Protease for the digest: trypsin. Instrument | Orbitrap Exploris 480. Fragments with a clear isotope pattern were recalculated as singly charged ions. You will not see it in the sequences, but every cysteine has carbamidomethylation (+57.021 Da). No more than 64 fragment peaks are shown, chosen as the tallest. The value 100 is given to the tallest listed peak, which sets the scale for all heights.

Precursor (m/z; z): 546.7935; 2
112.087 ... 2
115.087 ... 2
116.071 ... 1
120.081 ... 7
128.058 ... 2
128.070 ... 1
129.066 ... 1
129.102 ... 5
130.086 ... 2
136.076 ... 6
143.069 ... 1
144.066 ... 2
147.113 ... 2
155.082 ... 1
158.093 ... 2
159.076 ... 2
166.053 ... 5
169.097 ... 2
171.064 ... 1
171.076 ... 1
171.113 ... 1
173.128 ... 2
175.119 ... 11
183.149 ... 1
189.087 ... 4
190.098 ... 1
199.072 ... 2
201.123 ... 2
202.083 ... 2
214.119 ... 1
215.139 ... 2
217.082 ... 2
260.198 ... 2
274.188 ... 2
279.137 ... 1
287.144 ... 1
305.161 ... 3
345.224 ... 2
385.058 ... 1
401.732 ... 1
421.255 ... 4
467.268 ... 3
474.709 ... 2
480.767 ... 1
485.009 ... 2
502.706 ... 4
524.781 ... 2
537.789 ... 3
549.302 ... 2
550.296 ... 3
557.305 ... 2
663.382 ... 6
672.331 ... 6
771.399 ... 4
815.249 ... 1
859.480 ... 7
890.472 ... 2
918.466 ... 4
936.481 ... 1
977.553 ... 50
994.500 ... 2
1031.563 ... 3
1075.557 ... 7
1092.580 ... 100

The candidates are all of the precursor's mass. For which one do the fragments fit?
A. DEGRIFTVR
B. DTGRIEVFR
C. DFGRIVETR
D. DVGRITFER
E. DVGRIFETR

B

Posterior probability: 99%
Peak labels:
1092.580  prec
977.553  y8
175.119  y1
120.081  immonium F
859.480  y7-NH3
663.382  y5
672.331  b6
918.466  b8
771.399  b7
421.255  y3
189.087  a2
550.296  y4
537.789  prec-H2O^2
305.161  y2-NH3
158.093  y1-NH3
890.472  a8
112.087  immonium R-NH3
199.072  b2-H2O
217.082  b2
480.767  y8-NH3^2
401.732  y6-NH3^2